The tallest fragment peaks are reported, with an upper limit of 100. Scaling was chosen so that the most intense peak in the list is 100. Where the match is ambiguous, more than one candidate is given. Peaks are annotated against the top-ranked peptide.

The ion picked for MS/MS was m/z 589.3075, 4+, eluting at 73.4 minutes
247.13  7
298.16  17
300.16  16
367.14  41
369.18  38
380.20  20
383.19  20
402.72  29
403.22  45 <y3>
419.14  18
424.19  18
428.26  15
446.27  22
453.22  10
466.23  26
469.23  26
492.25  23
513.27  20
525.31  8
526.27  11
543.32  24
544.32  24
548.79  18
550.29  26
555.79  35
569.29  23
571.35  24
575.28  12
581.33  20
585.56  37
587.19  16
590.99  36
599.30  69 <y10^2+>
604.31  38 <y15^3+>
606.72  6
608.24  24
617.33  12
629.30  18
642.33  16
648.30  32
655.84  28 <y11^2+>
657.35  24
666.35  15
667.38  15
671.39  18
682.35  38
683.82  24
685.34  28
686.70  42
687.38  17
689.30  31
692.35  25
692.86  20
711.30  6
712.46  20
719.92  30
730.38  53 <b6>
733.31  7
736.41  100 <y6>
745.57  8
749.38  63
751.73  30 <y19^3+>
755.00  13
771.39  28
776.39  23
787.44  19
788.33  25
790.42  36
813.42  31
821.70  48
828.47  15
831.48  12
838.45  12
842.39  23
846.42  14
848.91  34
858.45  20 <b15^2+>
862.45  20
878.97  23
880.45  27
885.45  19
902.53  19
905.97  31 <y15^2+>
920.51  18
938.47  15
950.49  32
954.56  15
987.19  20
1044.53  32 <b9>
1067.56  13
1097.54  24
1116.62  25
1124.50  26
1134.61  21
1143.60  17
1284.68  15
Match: TSLEIWKDALTNVM(ox)PHVEVR
P(correct): 0.90
PTMs: oxidation on M14
Monoisotopic mass: 2353.2100 Da
Intensity explained: 19%
Bond coverage: 8 of 19
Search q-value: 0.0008
Organism: Flavobacterium johnsoniae
Observed mass: 2353.201 Da
Stretches of unproven order: S2-I5, K7-A9, T11-M14, H16-V17, E18-R20

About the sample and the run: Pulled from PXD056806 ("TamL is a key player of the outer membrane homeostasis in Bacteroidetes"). The sample analysed here came from Flavobacterium johnsoniae. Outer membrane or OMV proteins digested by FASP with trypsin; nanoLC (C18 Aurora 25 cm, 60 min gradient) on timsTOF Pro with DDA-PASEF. The sample: medium: CYE medium. Proteolysis: trypsin. For these measurements the instrument was timsTOF Pro.